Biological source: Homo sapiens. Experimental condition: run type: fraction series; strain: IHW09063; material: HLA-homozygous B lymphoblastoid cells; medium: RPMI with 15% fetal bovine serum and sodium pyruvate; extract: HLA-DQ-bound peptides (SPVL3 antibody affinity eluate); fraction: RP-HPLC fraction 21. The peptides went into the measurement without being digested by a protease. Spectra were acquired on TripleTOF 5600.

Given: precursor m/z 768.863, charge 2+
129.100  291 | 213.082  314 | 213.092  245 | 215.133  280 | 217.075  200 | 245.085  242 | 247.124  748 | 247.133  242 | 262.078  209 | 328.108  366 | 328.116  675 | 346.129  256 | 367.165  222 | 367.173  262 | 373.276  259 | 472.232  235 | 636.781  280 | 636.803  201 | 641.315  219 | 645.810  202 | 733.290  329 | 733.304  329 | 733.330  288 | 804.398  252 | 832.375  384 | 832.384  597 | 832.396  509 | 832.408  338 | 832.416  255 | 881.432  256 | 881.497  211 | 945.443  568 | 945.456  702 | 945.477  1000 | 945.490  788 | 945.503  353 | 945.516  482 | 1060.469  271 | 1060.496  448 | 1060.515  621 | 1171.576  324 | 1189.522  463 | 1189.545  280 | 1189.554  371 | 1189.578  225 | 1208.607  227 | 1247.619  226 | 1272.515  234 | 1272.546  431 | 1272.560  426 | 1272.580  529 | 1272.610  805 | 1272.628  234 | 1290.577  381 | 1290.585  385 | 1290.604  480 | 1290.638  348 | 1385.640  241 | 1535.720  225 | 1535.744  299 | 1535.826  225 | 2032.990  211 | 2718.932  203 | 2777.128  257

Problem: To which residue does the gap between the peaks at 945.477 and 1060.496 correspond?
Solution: The match is aspartate (D): gap 115.019, residue mass 115.027.

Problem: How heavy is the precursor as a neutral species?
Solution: A neutral mass of 1535.711 Da follows from (m/z − 1.00728) × 2.

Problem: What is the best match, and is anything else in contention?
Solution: KVDENM[Oxidation]VIDETLD
Confidence: 99%
Other possibilities: nothing close

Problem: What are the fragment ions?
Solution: 247.133 = y2+; 328.116 = internal DET-H2O; 346.129 = internal DET; 367.165 = b6++; 472.232 = b4+; 636.803 = b11-H2O++; 645.810 = b11++; 733.330 = b6+; 804.398 = y7+; 832.384 = b7+; 945.477 = b8+; 1060.496 = b9+; 1171.576 = b10-H2O+; 1189.545 = b10+; 1272.580 = b11-H2O+; 1290.585 = b11+; 1385.640 = b12-H2O+

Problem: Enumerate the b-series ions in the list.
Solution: b4, b6, b7, b8, b9, b10 and b11.

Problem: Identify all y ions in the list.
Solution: y2 and y7.

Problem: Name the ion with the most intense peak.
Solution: m/z 945.477 represents b8+, namely the first 8 residues (KVDENMVI), charge 1+.